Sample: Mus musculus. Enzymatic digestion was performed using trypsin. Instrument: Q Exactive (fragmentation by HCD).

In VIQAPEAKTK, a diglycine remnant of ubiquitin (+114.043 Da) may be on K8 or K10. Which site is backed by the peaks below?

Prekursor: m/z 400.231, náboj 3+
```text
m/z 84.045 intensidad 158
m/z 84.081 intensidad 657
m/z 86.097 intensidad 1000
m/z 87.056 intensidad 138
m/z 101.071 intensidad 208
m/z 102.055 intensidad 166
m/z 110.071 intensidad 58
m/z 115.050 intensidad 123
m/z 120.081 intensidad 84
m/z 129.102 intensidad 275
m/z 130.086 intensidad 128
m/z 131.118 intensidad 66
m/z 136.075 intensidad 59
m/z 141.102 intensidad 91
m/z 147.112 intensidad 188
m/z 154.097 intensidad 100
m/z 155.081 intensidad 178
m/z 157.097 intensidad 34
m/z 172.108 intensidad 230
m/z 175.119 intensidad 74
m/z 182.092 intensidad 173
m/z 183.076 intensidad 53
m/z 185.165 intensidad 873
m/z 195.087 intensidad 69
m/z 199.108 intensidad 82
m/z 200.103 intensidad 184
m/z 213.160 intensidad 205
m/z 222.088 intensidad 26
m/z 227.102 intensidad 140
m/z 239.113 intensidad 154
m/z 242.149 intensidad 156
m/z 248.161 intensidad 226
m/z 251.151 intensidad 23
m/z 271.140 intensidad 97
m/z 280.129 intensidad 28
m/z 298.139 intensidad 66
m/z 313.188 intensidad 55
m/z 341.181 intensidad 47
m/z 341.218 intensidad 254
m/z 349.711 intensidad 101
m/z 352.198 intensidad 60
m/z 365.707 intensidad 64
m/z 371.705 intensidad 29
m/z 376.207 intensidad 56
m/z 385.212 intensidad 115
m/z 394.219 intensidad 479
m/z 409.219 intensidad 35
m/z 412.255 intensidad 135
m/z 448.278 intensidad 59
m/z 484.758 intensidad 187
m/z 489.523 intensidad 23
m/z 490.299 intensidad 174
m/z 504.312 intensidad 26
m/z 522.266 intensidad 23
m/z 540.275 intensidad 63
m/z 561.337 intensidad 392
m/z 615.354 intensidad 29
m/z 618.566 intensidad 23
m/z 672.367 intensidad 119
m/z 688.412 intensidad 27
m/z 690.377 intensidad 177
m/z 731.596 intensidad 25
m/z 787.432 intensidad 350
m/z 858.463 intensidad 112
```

Modification site K8, peptide VIQAPEAK(gg)TK. Looking at y1 at 147.112 and y2 at 248.161, the match is with K8, not with K10.

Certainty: 99%
What each peak is: 84.05 -> immonium E-18 | 84.08 -> immonium K-17 | 86.10 -> immonium L/I | 101.07 -> immonium Q | 102.06 -> immonium E | 129.10 -> y1-18 | 130.09 -> y1-17 | 147.11 -> y1 | 172.11 -> int(QA-28) | 185.17 -> a2 | 199.11 -> int(PE-28) | 200.10 -> int(QA) | 213.16 -> b2 | 227.10 -> int(PE) | 242.15 -> int(IQ) | 248.16 -> y2 | 280.13 -> int(APE-18) | 298.14 -> int(APE) | 313.19 -> int(IQA) | 341.22 -> b3 | 385.21 -> y6-18^2 | 394.22 -> y6^2 | 412.26 -> b4 | 484.76 -> y8-18^2 | 490.30 -> y3 | 540.28 -> int(PEAK(gg)) | 561.34 -> y4 | 672.37 -> y5-18 | 690.38 -> y5 | 787.43 -> y6 | 858.46 -> y7